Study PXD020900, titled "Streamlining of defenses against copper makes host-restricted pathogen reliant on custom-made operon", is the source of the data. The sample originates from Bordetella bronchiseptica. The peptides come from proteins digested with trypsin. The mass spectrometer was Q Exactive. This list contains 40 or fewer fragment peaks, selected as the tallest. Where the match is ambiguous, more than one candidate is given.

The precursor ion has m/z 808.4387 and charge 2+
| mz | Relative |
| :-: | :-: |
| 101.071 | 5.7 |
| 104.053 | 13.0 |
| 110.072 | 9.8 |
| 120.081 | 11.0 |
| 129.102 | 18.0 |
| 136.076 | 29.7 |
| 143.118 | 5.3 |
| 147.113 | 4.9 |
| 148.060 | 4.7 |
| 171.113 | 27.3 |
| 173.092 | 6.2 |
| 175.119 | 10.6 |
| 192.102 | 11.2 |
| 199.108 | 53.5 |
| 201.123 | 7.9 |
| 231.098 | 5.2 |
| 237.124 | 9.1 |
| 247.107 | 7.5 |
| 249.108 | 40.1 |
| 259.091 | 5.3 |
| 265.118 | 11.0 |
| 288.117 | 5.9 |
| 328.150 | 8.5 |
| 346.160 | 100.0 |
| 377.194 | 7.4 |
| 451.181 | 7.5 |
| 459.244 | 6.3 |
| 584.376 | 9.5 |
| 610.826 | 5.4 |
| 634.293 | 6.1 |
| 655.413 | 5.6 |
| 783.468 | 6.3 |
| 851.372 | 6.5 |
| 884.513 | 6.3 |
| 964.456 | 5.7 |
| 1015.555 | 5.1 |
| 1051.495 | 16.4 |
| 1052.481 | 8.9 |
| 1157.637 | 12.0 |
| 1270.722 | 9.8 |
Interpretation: KLTAAVAQTMAALPTE
Match probability: 0.99
Runners-up: n/a
Molecular formula: C70H122N18O23S
Precursor error: -1.4 ppm
Bonds covered: 9 of 15
Neutral mass: 1614.863 Da
Fragment matches: Q immonium (101.07) | M immonium (104.05) | int AV-CO (143.12) | y1 (148.06) | int AV (171.11) | int TA (173.09) | int PT (199.11) | y2-H2O (231.10) | y2 (249.11) | y3-H2O (328.15) | y3 (346.16) | y4 (459.24) | b6 (584.38) | b7 (655.41) | b8 (783.47) | b9 (884.51) | b10 (1015.56) | b12 (1157.64) | b13 (1270.72)
Probably mixed in: YTADISLTDAADMAR, 2+, precursor 807.38. Ions: y1 (175.12) | b2 (265.12) | y3 (377.19) | b4 (451.18) | y6 (634.29) | b10 (1051.50)